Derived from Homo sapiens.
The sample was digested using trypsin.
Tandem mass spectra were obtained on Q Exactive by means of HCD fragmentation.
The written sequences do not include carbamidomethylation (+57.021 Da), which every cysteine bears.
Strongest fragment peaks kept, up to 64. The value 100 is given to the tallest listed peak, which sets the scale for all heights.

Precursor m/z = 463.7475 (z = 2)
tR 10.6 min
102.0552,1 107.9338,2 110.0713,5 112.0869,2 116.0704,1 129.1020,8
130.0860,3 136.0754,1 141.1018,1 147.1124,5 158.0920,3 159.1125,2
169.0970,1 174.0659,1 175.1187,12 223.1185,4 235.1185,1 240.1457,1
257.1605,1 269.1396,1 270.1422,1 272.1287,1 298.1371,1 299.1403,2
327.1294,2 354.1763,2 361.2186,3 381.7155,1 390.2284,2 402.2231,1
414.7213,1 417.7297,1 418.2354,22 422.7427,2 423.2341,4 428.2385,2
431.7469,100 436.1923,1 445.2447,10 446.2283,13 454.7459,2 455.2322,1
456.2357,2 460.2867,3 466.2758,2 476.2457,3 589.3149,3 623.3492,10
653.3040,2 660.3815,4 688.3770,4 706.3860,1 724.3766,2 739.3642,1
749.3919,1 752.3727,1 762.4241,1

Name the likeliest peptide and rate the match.
M(ox)RYVSVR (prob. 99%)

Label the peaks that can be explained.
431.75 prec-CH4SO 2+; 175.12 y1; 623.35 y5; 688.38 b6-CH4SO; 460.29 y4; 361.22 y3; 158.09 y1-NH3; 653.30 b5; 390.23 y6 2+; 724.38 a6; 112.09 imm R-NH3; 752.37 b6; 381.72 y6-NH3 2+; 762.42 y6-NH3; 257.16 y2-NH3; 455.23 prec-NH3 2+; 136.08 imm Y; 240.15 b2-CH4SO

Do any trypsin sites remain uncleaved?
missed=1; after R2.

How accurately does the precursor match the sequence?
The error is +0.1 ppm relative to the theoretical m/z of 463.7475.